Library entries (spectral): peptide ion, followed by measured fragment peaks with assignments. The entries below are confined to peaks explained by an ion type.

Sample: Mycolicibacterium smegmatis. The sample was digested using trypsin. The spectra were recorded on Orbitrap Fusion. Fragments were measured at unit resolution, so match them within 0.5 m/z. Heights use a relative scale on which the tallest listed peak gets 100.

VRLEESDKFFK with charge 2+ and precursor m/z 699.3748
120.23 11 imm. F
129.13 75 y1-H2O
147.13 42 y1
239.16 16 b2-NH3
256.14 10 b2
276.17 17 y2-H2O
294.21 86 y2
352.21 6 b3-NH3
423.28 7 y3-H2O
441.24 29 y3
442.23 6 y3 iso1
470.40 8 a4
498.31 13 b4
552.97 72 b9++
569.36 25 y4
626.45 32 b10++
627.36 28 b5
684.44 5 y5
690.61 51 precursor-H2O++
714.50 8 b6
829.45 100 b7
830.43 24 b7 iso1
957.54 48 b8
958.59 20 b8 iso1
1076.59 30 a9
1086.62 17 b9-H2O
1104.58 46 b9
1105.61 12 b9 iso1
1142.70 8 y9
1223.68 16 a10
1251.62 17 b10
1252.67 6 b10 iso1
Assignment confidence: firm, 99%

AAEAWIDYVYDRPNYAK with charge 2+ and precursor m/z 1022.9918
129.13 86 y1-H2O
136.11 65 imm. Y
143.15 71 b2
159.09 98 imm. W
272.21 100 b3
343.17 65 b4
381.25 41 y3
529.33 59 b5
748.39 70 y6
1026.51 74 y8
1125.75 41 y9
1288.79 43 y10
1403.64 40 y11
Assignment confidence: firm, 99%

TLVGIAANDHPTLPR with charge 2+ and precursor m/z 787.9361
175.12 68 y1
187.22 63 a2
215.12 81 b2
272.13 52 y2
286.10 29 a3
371.18 39 b4
583.38 60 y5
584.48 29 y5 iso1
631.32 61 y12++
681.05 59 y13++
720.45 67 y6
721.30 21 y6 iso1
1020.59 43 y9
1091.64 100 y10
1092.64 41 y10 iso1
1261.72 36 y12
Assignment confidence: firm, 99%

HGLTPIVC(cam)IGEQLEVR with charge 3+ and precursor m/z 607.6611
175.13 38 y1
195.16 7 b2
253.79 15 b5++
274.23 34 y2
308.23 12 b3
310.22 9 b6++
359.70 12 b7++
391.30 27 b4-H2O
403.33 13 y3
409.25 37 b4
410.30 8 b4 iso1
516.38 14 y4
601.42 9 b6-H2O
619.41 71 b6
620.33 19 b6 iso1
627.44 7 y5-NH3
644.43 18 y5
645.34 7 y5 iso1
690.49 11 a7
718.44 47 b7
719.40 17 b7 iso1
773.50 24 y6
830.46 100 y7
831.41 43 y7 iso1
878.50 21 b8
943.56 41 y8
944.55 11 y8 iso1
1103.57 28 y9
1104.57 19 y9 iso1
Assignment confidence: firm, 99%